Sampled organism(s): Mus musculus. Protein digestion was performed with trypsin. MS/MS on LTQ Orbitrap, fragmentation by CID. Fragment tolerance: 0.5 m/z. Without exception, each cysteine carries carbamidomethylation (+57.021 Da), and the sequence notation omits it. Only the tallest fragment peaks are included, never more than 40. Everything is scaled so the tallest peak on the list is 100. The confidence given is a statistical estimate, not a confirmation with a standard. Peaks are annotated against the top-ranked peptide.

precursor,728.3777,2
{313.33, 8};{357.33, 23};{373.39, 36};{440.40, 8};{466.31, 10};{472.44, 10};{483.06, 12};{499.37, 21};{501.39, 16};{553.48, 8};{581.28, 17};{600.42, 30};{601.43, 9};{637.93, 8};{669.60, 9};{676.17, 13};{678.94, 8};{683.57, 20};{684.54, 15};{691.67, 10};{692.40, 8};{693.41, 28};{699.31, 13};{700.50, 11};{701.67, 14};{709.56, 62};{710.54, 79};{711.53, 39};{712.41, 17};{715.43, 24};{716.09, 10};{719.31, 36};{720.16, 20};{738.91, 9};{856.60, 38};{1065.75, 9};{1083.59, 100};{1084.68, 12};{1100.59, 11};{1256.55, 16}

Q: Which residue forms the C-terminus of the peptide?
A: K, lysine.

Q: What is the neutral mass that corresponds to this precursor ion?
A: 1454.741 Da, where the mass equals 2 times (m/z − 1.00728).

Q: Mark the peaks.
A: 373.39 y(3) +PEK | 472.44 y(4) +V | 600.42 y(6) +GA | 715.43 y(7) +D | 1100.59 y(10) +EQQ | 1256.55 y(12) +GV | 856.60 b(8) | 1083.59 b(11) +GAV | 1065.75 b(11)-H2O | 719.31 precursor-H2O++ | 601.43 y(6) iso1 | 1084.68 b(11) iso1

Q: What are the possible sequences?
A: AKGVEQQDGAVPEK, 0.99

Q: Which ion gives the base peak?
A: That peak, m/z 1083.59, is b(11): the first 11 residues (AKGVEQQDGAV), charge 1+.

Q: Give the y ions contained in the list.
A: y3, y4, y6, y7, y10 and y12.

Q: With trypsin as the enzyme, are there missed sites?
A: 1, C-terminal to K2.